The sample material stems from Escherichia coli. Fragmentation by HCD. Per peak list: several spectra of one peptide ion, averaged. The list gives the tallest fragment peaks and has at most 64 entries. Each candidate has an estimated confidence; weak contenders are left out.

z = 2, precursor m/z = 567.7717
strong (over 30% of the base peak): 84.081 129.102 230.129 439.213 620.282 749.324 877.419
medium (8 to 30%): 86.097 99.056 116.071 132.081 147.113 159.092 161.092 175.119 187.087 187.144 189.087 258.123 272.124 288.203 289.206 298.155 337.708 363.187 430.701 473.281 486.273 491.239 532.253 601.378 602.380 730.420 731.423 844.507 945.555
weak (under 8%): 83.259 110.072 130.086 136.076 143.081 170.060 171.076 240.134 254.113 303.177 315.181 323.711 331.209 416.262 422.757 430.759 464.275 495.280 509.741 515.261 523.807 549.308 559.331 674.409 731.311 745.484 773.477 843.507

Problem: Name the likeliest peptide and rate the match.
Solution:
  AWKEEC(cam)GVR (very high)

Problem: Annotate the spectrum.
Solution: 749.32 y6, 877.42 y7, 439.21 y7++, 84.08 immonium K-NH3, 230.13 a2, 620.28 y5, 175.12 y1, 258.12 b2, 532.25 y8++, 430.70 y7-NH3++, 491.24 y4, 159.09 immonium W, 515.26 b4, 731.31 y6-H2O, 315.18 int. WK, 331.21 y3